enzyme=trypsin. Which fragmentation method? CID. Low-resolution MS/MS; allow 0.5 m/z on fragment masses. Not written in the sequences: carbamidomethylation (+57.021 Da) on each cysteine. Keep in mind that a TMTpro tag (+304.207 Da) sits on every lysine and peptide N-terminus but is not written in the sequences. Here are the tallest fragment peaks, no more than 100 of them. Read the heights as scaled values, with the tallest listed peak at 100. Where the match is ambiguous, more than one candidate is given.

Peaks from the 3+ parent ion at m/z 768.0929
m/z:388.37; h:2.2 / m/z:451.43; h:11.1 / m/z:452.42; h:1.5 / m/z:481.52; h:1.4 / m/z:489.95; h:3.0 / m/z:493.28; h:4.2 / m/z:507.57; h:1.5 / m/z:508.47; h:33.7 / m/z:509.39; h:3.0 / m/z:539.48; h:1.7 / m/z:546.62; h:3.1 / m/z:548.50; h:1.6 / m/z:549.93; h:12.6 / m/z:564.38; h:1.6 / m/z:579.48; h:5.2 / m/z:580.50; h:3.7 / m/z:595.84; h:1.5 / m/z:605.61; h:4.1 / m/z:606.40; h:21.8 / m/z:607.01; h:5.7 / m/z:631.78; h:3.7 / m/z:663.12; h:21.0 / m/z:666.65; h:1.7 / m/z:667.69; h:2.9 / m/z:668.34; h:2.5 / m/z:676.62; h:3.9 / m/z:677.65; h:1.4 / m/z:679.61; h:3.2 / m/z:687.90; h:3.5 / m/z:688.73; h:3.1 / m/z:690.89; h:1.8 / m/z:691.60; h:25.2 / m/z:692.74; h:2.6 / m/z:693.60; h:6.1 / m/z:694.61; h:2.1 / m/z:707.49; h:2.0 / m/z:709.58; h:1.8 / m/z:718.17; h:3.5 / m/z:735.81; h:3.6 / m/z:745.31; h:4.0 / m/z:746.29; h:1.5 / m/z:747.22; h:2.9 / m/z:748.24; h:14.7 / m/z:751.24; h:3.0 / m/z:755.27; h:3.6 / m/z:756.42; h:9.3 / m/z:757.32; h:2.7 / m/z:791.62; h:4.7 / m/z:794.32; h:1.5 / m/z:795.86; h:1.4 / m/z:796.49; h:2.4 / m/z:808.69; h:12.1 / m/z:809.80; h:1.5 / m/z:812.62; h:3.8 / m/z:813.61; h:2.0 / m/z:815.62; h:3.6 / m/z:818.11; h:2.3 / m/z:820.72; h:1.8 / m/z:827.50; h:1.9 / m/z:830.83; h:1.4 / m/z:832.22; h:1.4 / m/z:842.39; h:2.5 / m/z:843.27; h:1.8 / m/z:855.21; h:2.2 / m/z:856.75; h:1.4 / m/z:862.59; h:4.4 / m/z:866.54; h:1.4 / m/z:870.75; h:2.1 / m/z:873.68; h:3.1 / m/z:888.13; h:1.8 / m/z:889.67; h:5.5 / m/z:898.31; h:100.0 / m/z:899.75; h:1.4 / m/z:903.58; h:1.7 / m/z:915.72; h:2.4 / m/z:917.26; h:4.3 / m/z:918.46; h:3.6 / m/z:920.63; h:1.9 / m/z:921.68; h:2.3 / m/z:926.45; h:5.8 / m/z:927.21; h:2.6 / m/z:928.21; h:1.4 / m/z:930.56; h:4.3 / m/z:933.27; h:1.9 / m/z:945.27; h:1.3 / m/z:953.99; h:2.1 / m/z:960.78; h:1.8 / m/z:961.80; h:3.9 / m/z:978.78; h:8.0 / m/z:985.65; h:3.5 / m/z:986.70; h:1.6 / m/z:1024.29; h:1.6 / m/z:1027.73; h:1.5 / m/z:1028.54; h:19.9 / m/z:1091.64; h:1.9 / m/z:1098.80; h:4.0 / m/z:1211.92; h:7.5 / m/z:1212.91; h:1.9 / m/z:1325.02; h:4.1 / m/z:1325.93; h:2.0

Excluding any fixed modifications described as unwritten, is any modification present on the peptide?
Modifications to report: none.

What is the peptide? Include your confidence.
DEYCILILGLDNAGK
Match probability: 99%
Alternative assignments: none in contention

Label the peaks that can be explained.
y1 (451.43); y1 isotope (452.42); y7(2+) (489.95); y2 (508.47); y2 isotope (509.39); y8(2+) (546.62); b6(2+) (549.93); y3 (579.48); b7(2+) (606.40); b8(2+) (663.12); b9(2+) (691.60); y4 (693.60); y4 isotope (694.61); b10(2+) (748.24); y5-17 (791.62); y5 (808.69); y5 isotope (809.80); b13(2+) (898.31); y6 (921.68); y7 (978.78); b5 (985.65); b5 isotope (986.70); b6 (1098.80); b7 (1211.92); b7 isotope (1212.91); b8 (1325.02); b8 isotope (1325.93)

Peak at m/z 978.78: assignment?
The signal at m/z 978.78 corresponds to y7, namely the last 7 residues (GLDNAGK), charge 1+.

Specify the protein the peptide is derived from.
ADP-ribosylation factor-related protein 1 (ARFRP1, Q13795), residues 16 to 30.